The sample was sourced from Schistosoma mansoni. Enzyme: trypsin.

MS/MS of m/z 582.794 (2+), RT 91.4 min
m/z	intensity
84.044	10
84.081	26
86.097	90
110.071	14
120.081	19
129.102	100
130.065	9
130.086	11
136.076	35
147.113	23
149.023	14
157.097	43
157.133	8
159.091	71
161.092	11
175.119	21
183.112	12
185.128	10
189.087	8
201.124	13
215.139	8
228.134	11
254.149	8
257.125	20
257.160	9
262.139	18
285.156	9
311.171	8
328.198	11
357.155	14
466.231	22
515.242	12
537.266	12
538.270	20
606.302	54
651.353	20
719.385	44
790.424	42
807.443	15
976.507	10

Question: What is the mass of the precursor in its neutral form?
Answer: Result 1163.573 Da; calc: (m/z − 1.00728) × 2.

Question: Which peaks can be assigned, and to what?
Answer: 175.119 y1 +R | 606.302 y5 | 719.385 y6 +I | 790.424 y7 +A | 976.507 y8 +W | 189.087 b2 +TS | 357.155 b3-H2O | 161.092 a2 | 86.097 immonium L/I | 159.091 immonium W

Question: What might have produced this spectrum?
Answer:
1. TSWAIGLTC[+57.0215]R - 99%

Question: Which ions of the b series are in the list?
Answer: b2.

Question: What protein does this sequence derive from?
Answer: L-lactate dehydrogenase (G4VQZ5), residues 248 to 257; it is shared, with other genes numbering 1.

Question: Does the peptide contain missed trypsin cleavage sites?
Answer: No, none.

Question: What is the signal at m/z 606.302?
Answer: m/z 606.302 = y5; the last 5 residues (GLTCR), charge 1+.